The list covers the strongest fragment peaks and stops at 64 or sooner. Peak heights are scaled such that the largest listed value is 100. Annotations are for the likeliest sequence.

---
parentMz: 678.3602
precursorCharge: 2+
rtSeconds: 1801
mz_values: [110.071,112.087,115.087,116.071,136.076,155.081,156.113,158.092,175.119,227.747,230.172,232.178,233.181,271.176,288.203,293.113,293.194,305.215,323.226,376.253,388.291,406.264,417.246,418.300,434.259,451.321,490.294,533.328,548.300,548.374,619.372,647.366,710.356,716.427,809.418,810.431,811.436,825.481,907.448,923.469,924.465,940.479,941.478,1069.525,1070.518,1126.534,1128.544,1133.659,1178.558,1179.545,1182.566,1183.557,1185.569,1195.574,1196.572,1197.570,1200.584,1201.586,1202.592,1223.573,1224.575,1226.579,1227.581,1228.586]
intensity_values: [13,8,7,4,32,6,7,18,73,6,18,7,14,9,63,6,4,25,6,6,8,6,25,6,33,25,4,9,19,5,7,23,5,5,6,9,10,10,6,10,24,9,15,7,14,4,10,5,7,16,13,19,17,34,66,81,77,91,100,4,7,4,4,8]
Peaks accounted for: 175.12 -> y1, 288.20 -> y2, 417.25 -> y3, 434.26 -> b1, 548.30 -> b2, 647.37 -> b3, 810.43 -> b4, 158.09 -> y1-NH3, 271.18 -> y2-NH3, 406.26 -> a1, 619.37 -> a3, 112.09 -> imm(R-NH3), 136.08 -> imm(Y), 305.22 -> whole tag
Sequence: (tmtpro)-ENVYEELR - very high, 99%
Monoisotopic mass: 1354.7053 Da | Mass error: +0.4 ppm | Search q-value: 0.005 | Source protein: SWI/SNF-related matrix-associated actin-dependent regulator of chromatin subfamily A member 1 (SMARCA1, P28370) | Order taken from the database: none

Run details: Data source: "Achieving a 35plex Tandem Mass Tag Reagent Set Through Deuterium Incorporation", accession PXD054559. Species sampled: Homo sapiens. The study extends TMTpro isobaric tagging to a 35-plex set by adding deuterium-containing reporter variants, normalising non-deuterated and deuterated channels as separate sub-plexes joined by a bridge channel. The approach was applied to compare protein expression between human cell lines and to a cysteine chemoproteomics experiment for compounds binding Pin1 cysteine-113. The sample: material: cells. The peptides come from proteins digested with trypsin. Peptides were fragmented with HCD.